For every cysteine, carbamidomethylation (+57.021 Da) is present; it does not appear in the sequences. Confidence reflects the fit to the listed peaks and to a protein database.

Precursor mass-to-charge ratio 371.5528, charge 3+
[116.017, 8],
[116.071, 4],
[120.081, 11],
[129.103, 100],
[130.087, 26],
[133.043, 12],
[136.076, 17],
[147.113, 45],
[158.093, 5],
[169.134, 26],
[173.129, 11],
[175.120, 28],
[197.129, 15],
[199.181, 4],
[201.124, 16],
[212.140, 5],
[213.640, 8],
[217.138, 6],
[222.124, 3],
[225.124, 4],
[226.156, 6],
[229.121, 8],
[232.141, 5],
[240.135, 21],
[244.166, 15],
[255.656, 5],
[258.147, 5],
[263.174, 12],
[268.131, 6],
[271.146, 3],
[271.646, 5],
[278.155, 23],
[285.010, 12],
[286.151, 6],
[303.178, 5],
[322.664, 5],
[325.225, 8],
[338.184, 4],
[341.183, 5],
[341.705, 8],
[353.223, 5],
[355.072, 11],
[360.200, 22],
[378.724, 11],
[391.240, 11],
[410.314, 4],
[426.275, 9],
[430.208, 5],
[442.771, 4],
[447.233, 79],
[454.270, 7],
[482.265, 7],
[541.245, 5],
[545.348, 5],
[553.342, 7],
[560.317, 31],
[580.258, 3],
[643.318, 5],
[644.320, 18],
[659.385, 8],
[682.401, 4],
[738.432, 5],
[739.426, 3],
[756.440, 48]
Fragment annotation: 175.120 = y_1 +R, 303.178 = y_2 +Q, 360.200 = y_3 +G, 447.233 = y_4 +S, 560.317 = y_5 +L, 659.385 = y_6 +V, 756.440 = y_7 +P, 378.724 = y_7²⁺, 442.771 = y_8²⁺ +K, 229.121 = b_2 +VE, 454.270 = b_4 +KP, 553.342 = b_5 +V, 158.093 = y_1-NH3, 286.151 = y_2-NH3, 430.208 = y_4-NH3, 738.432 = y_7-H2O, 201.124 = a_2, 426.275 = a_4, 240.135 = internal LSG-H2O, 258.147 = internal LSG, 325.225 = internal KPV
Best match: VEKPVLSGQR
Posterior probability: 0.99
Next best: n/a
Chemical formula: C48H85N15O15
Precursor error: +1.4 ppm
Cleavages seen: 8 of 9
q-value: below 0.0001
Source protein: Eukaryotic initiation factor 5C (778502, A0FDQ2)
Protein's organism: Bombyx mori
Stretches of unproven order: V1-E2

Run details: Origin (species): Bombyx mori. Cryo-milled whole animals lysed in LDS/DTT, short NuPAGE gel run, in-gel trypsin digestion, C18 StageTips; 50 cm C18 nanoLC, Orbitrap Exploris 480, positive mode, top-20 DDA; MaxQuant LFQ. Experimental condition: material: whole animal; time: pupa, day 3 post-pupation; stage: pupa. The peptides result from digestion with trypsin. Instrument and fragmentation method: Orbitrap Exploris 480, HCD.